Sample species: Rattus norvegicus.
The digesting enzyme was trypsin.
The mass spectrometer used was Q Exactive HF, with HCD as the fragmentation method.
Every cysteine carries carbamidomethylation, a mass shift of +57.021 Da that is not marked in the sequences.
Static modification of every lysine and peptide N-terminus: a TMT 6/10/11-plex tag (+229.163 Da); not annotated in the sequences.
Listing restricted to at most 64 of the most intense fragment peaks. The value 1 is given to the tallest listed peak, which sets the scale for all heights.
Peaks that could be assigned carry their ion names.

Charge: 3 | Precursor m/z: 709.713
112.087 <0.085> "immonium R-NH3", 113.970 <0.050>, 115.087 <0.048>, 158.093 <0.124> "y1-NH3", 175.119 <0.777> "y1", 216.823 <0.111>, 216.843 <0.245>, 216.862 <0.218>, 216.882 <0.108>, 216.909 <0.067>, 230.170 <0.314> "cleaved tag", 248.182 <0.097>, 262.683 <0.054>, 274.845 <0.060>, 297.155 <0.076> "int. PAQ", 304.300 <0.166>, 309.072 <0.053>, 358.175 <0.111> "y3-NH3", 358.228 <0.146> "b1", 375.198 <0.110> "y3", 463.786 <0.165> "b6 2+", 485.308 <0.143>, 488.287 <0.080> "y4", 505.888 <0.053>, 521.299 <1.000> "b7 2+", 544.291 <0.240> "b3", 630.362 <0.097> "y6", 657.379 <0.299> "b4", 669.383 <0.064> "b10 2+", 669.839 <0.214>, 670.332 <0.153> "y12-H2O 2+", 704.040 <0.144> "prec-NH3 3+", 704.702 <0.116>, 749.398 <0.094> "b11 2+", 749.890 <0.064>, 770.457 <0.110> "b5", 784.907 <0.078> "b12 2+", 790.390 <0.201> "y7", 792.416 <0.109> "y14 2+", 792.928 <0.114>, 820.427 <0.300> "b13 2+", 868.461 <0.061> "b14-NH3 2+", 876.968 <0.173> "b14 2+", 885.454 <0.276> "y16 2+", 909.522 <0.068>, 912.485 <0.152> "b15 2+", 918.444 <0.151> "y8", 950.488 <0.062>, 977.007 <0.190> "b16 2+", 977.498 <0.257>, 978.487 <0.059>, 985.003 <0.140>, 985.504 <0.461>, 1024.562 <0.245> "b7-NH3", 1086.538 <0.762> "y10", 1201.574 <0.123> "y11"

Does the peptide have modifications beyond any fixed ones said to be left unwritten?
No, none.

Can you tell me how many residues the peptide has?
A total of 17 residues.

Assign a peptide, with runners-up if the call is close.
QGELIRDPAQCAAIAER (prob. 99%)

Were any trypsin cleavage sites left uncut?
It contains 1, located after R6.

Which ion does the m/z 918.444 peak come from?
The peak at m/z 918.444 comes from y8, that is, the last 8 residues (QCAAIAER), charge 1+.

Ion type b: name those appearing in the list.
b1, b3, b4, b5, b6, b7, b10, b11, b12, b13, b14, b15 and b16.